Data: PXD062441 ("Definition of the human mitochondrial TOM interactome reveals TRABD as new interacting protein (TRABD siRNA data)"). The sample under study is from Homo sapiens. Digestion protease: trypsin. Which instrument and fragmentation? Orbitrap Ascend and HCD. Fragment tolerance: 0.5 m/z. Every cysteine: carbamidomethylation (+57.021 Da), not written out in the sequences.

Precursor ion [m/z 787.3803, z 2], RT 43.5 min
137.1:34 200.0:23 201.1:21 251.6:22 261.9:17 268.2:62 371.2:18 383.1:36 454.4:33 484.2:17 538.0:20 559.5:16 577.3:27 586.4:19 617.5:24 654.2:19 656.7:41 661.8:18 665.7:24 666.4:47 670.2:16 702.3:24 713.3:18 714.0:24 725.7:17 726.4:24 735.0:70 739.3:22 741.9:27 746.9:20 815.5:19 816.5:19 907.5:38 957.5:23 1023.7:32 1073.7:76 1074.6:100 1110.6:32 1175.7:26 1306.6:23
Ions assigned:
  268.2 y2
  383.1 y3
  454.4 y4
  617.5 y5
  484.2 y8^2
  1023.7 y9
  656.7 y11^2
  714.0 y12^2
  261.9 b2
  957.5 b8
  1306.6 b11
  654.2 b11^2
  137.1 y1-H2O
Peptide candidates:
#1 FNECGHVLYADIK(+8) 99%
Modified residues: a heavy SILAC label on K13
Share of listed intensity explained: 32%
Bonds covered: 8 of 12
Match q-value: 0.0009
Neutral mass: 1572.746 Da